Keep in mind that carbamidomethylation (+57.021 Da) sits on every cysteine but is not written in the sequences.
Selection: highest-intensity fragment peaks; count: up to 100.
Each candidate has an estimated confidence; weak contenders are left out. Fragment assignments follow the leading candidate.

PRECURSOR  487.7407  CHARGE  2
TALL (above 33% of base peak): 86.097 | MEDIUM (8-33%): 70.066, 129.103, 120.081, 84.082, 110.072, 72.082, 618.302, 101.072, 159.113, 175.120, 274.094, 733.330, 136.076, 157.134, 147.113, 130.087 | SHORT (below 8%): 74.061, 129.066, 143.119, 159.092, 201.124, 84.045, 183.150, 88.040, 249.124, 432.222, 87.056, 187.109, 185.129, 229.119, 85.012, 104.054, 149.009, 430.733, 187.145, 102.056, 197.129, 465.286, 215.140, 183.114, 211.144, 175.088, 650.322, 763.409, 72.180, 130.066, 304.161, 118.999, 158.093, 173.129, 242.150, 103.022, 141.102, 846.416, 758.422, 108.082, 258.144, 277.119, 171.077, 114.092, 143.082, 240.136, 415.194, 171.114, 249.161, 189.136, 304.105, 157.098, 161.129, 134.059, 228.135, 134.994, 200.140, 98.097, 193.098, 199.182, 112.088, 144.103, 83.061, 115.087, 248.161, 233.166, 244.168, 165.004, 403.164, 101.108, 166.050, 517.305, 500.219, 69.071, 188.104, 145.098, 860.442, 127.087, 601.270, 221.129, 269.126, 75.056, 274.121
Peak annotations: 175.120 y1 +R; 304.161 y2 +E; 432.222 y3 +Q; 618.302 y4 +W; 733.330 y5 +D; 846.416 y6 +L; 129.066 b2 +GA; 242.150 b3 +L; 158.093 y1-NH3; 415.194 y3-NH3; 601.270 y4-NH3; 101.072 a2; 84.045 E-H2O immonium; 86.097 L/I immonium; 88.040 D immonium; 102.056 E immonium; 112.088 R-NH3 immonium; 159.092 W immonium
ID: GALDWQER
Estimated probability: 0.99
Modifications: none
Error: +5.2 ppm
Matched intensity: 35%
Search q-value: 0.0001
Measured neutral mass: 973.467 Da
Stretches of unproven order: G1-A2

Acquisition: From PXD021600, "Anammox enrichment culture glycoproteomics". Organisms in this study: Candidatus Kuenenia stuttgartensis and Candidatus Brocadia sapporoensis. Recorded for this sample: material: enrichment culture biomass. Peptides were produced with trypsin as the protease. Instrument: Q Exactive, HCD.